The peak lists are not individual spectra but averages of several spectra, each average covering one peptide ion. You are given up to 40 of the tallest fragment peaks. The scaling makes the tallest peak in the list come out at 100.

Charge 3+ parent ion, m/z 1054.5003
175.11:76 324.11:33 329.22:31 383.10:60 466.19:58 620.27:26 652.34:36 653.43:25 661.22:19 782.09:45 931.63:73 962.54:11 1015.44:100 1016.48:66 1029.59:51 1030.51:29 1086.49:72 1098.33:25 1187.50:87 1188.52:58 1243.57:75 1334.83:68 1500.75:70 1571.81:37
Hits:
1. VSGIHWWYNVPNHAAELTAGYYNLDDR - very likely
Calculated mass: 3160.4791 Da
Bond coverage: 9 of 26
From protein: Beta-amylase (BMY1, P55005)
Location: 294-320
Stretches of unproven order: V1-H5, W6-Y8, N9-H13, A15-E16, G20-D26
Peak annotations:
  175.11 y1
  1015.44 y8
  1086.49 y9
  1187.50 y10
  1500.75 y13
  1571.81 y14
  1334.83 y22++
  1029.59 b8
  931.63 b16++
  661.22 b11-H2O++
  329.22 a4
  652.34 a6
  1016.48 y8 M+1
  1030.51 b8 M+1
  1188.52 y10 M+1

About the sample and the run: Organism(s): Zea mays. Note that fragmentation was by HCD. Fragment m/z values are accurate only to about 0.5.